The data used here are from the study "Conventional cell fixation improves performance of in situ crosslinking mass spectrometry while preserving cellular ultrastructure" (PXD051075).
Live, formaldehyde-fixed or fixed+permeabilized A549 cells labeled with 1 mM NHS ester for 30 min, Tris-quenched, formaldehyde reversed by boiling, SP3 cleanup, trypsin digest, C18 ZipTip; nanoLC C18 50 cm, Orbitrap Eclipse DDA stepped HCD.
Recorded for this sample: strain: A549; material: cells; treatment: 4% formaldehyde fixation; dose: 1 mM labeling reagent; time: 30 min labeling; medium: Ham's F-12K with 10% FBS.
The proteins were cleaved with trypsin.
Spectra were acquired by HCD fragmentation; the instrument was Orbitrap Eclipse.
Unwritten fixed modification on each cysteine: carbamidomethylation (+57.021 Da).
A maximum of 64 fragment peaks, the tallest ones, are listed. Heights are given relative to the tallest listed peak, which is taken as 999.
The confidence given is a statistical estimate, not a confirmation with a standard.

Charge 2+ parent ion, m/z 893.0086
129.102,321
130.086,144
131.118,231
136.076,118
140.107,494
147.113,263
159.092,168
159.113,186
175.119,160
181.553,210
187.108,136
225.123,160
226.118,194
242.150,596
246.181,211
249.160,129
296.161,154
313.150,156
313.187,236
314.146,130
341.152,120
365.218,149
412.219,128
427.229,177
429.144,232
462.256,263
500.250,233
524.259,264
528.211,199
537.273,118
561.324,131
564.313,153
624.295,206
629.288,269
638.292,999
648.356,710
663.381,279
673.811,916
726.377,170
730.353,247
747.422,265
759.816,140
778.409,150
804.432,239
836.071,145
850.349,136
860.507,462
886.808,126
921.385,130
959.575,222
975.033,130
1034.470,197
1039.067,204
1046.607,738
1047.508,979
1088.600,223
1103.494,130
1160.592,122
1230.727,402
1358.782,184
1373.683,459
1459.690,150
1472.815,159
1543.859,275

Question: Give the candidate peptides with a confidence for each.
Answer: LQANQK(+56.03)SVLVSVSEVK - 90%

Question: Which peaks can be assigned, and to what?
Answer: 1046.61 = y10 | 648.36 = y6 | 242.15 = b2 | 860.51 = y8 | 1230.73 = y11 | 129.10 = y1-H2O | 1543.86 = y14 | 747.42 = y7 | 462.26 = y4 | 147.11 = y1 | 313.19 = b3 | 959.58 = y9 | 246.18 = y2 | 1358.78 = y12 | 427.23 = b4 | 225.12 = b2-NH3 | 296.16 = b3-NH3 | 130.09 = y1-NH3 | 561.32 = y5 | 314.15 = int(QAN) | 537.27 = b5-H2O

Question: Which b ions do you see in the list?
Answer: b2, b3 and b4.